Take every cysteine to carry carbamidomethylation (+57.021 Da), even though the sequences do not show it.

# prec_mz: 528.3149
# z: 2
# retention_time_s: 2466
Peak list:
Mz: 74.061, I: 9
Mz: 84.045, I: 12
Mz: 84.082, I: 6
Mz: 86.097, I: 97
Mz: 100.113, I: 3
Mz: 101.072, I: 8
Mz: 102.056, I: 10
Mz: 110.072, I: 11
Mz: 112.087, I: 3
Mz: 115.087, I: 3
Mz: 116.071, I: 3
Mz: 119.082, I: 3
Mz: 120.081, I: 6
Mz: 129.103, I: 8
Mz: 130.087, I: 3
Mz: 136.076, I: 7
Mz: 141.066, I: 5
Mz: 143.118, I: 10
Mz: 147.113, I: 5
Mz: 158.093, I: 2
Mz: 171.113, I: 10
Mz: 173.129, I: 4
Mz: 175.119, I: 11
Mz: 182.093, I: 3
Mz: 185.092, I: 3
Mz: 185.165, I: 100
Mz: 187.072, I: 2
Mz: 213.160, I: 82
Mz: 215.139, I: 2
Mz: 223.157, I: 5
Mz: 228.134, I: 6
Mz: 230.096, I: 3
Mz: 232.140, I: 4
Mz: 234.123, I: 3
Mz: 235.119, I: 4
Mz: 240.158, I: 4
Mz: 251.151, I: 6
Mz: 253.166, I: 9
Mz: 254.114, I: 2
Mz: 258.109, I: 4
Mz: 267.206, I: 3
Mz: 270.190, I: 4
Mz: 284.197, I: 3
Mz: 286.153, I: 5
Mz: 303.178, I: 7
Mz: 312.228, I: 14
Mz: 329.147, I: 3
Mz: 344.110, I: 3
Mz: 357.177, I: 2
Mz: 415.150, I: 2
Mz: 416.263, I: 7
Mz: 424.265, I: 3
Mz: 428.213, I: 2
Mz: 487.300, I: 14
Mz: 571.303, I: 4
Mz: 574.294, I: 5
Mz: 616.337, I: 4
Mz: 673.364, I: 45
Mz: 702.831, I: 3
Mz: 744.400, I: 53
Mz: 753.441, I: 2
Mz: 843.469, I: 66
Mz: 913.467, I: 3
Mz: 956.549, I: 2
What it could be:
  VIVAGEAIAGR, probability 99%
Mods: none
Formula: C46H82N14O14
Theoretical neutral mass: 1054.6135 Da
Precursor error: +1.7 ppm
Matched intensity: 78%
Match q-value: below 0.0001
Order taken from the database: none
Annotation: [(84.045, "immonium E-H2O"), (86.097, "immonium L/I"), (102.056, "immonium E"), (112.087, "immonium R-NH3"), (143.118, "int. VA-CO"), (158.093, "y1-NH3"), (171.113, "int. VA"), (175.119, "y1"), (185.165, "a2"), (187.072, "int. GE"), (213.160, "b2"), (228.134, "int. VAG"), (232.140, "y2"), (258.109, "int. AGE"), (284.197, "int. IVA"), (286.153, "y3-NH3"), (303.178, "y3"), (312.228, "b3"), (329.147, "int. AGEA"), (357.177, "int. VAGE"), (416.263, "y4"), (487.300, "y5"), (616.337, "y6"), (673.364, "y7"), (744.400, "y8"), (843.469, "y9"), (956.549, "y10")]
Likely also present: LRPGM(ox)LESTTQPCPHCHGTGLIR (5+, m/z 527.66): b2 270.190, b4 424.265, b5 571.303, y7 753.441, y8 913.467

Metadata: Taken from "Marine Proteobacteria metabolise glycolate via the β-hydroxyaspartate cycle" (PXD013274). Organism(s): Paracoccus denitrificans PD1222. Recorded for this sample: strain: PD1222; material: cells; time: mid-exponential phase; extract: SDS lysate, tryptic peptides (SP3). The peptides result from digestion with trypsin. Data acquired on Q Exactive.